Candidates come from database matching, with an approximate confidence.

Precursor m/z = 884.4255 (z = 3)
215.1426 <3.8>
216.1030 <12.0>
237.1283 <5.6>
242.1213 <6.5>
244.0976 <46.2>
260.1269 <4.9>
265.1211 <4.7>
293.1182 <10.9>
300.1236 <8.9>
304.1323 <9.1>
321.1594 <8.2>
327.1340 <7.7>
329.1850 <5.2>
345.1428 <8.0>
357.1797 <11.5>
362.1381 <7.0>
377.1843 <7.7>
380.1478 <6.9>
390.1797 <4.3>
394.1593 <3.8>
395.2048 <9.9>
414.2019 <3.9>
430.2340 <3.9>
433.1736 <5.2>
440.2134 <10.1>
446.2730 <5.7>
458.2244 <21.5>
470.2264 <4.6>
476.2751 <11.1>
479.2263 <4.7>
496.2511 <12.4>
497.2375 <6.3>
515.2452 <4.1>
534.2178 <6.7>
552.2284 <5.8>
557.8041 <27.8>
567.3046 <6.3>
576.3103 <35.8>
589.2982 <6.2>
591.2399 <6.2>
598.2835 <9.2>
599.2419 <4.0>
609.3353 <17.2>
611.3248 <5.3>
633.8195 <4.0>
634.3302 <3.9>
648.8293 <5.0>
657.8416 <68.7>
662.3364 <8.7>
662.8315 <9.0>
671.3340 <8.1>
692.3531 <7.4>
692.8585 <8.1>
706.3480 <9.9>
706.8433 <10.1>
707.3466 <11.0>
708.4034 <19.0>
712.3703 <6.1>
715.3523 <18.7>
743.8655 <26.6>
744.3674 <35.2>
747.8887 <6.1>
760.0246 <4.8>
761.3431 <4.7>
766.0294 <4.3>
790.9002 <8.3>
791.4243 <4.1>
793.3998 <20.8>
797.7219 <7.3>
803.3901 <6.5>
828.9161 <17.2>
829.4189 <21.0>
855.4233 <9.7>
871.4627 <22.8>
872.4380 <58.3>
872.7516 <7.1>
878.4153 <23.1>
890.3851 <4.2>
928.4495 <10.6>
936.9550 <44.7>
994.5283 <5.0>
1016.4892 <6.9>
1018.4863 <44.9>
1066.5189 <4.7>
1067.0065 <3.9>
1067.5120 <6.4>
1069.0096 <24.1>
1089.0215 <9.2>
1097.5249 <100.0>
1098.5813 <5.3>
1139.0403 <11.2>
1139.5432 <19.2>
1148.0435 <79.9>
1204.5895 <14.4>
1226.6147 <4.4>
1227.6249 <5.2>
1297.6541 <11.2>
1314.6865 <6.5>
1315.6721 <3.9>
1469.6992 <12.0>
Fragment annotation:
| m/z | ion |
|---|---|
| 395.20 | y3 +GRY |
| 496.25 | y4 +T |
| 609.34 | y5 +L |
| 708.40 | y6 +V |
| 871.46 | y7 +Y |
| 557.80 | y9(2+) +SR |
| 1314.69 | y11 +AE |
| 657.84 | y11(2+) |
| 715.35 | y12(2+) +N[+0.9840] |
| 743.87 | y13(2+) +G |
| 793.40 | y14(2+) +V |
| 828.92 | y15(2+) +A |
| 872.44 | y16(2+) +S |
| 936.96 | y17(2+) +E |
| 1018.49 | y18(2+) +Y |
| 1069.01 | y19(2+) +T |
| 1097.52 | y20(2+) +G |
| 1148.04 | y21(2+) +T |
| 1204.59 | y22(2+) +L |
| 803.39 | y22(3+) |
| 244.10 | b3 +DGA |
| 357.18 | b4 +L |
| 458.22 | b5 +T |
| 515.25 | b6 +G |
| 321.16 | y2-17 |
| 479.23 | y4-17 |
| 1226.61 | y10-17 |
| 1297.65 | y11-17 |
| 648.83 | y11-18(2+) |
| 706.35 | y12-18(2+) |
| 706.84 | y12-17(2+) |
| 1469.70 | y13-17 |
| 928.45 | y17-17(2+) |
| 1089.02 | y20-17(2+) |
| 1139.04 | y21-18(2+) |
| 1139.54 | y21-17(2+) |
| 440.21 | b5-18 |
| 497.24 | b6-18 |
| 598.28 | b7-18 |
| 761.34 | b8-18 |
| 890.39 | b9-18 |
| 878.42 | prec-18(3+) |
| 380.15 | int YES |
| 394.16 | int TYE |
| 707.35 | y12-17(2+) M+1 |
| 744.37 | y13(2+) M+1 |
| 829.42 | y15(2+) M+1 |
| 1227.62 | y10-17 M+1 |
Candidate: DGALTGTYESAVGN[+0.9840]AESRYVLTGRY (prob. 0.99)
Molecular formula: C114H175N31O42 | Theoretical neutral mass: 2650.2511 Da | Backbone bonds with an ion: 18 of 24 | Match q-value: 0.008 | Observed mass: 2650.255 Da

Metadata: The sample: organism: adeno-associated virus (recombinant vector); material: purified recombinant AAV vector preparation. The proteins underwent Asp-N digestion. Run on timsTOF fleX MALDI-2.